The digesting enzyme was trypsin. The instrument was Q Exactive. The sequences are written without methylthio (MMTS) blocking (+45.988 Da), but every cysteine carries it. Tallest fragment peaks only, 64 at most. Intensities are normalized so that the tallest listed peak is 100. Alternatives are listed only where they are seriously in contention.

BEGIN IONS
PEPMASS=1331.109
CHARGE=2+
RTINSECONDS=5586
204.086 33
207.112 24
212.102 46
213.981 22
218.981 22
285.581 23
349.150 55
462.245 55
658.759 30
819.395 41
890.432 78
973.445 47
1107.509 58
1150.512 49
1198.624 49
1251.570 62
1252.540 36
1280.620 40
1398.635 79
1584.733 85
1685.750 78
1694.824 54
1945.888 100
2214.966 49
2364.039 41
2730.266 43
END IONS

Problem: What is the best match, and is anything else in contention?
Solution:
1. SFNVGPNPYTWFTMEALEDTWR: 0.99

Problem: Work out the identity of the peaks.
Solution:
ion	m/z
y3	462.245
y6	819.395
y7	890.432
y9	1150.512
y10	1251.570
y11	1398.635
y12	1584.733
y13	1685.750
y15	1945.888
y15^2+	973.445
y18^2+	1107.509
b3	349.150
a2	207.112
internal PN	212.102

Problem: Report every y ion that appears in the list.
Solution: y3, y6, y7, y9, y10, y11, y12, y13, y15 and y18.

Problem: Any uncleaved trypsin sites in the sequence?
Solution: None.

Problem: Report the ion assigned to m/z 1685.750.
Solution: m/z 1685.750 is due to y13, that is, the last 13 residues (TWFTMEALEDTWR), charge 1+.

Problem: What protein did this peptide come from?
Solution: Spectrin alpha chain (LOC103516242, A0A1S3DD98), residues 2106 to 2127; the same sequence is also encoded elsewhere (other genes: 3).